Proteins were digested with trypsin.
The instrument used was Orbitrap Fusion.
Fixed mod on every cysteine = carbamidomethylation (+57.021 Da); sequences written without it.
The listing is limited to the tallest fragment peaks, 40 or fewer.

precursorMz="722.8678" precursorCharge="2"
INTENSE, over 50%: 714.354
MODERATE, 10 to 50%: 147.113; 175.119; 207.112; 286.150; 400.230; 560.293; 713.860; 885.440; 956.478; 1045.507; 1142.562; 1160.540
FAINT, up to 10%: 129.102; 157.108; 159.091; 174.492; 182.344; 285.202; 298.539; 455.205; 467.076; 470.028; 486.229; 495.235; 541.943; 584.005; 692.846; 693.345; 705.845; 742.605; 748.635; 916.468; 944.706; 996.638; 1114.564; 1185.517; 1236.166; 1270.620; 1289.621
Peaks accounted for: 714.354 -> prec-NH3^2, 400.230 -> b3, 1045.507 -> y8, 175.119 -> y1, 713.860 -> prec-H2O^2, 560.293 -> y4, 956.478 -> b8, 1160.540 -> y9, 885.440 -> b7, 286.150 -> y2-NH3, 1142.562 -> b9, 1270.620 -> b10, 1114.564 -> a9, 285.202 -> b2, 157.108 -> y1-H2O, 916.468 -> y7, 159.091 -> imm. W
Top hit: RKDELNEAWQR
Conf.: confident, 99%
Chemical formula: C61H97N21O20 | Matched intensity: 69%